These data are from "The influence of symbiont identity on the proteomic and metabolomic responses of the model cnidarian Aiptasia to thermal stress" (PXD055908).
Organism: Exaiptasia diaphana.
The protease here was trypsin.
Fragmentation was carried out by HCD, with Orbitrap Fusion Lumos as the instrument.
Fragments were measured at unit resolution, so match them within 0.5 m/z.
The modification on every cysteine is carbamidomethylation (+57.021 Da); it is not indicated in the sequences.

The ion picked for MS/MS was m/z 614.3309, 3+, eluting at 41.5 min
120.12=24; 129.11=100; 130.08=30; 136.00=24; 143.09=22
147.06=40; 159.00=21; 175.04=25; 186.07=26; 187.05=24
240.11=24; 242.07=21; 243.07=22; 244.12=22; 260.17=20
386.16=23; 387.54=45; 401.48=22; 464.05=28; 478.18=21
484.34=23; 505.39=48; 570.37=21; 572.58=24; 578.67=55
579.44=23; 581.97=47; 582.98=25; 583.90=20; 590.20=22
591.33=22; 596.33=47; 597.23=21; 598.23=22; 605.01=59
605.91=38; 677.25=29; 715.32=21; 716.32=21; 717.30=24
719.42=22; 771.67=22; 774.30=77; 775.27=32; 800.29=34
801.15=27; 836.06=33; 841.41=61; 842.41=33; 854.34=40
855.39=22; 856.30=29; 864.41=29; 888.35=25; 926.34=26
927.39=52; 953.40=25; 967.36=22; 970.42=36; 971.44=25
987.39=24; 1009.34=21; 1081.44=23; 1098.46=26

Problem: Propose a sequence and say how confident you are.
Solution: LKGAQGIGEVNPSLSQDK
Confidence: 0.99

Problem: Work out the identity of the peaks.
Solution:
m/z 147.06: y1
m/z 590.20: y5
m/z 677.25: y6
m/z 774.30: y7
m/z 387.54: y7(2+)
m/z 888.35: y8
m/z 987.39: y9
m/z 771.67: y15(2+)
m/z 800.29: y16(2+)
m/z 864.41: y17(2+)
m/z 242.07: b2
m/z 854.34: b9
m/z 953.40: b10
m/z 129.11: y1-H2O
m/z 244.12: y2-H2O
m/z 717.30: b15-H2O(2+)
m/z 775.27: y7+i
m/z 855.39: b9+i

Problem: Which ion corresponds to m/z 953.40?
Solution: The peak at m/z 953.40 is assigned to b10, which represents the first 10 residues (LKGAQGIGEV), charge 1+.

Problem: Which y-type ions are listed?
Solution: y1, y5, y6, y7, y8, y9, y15, y16 and y17.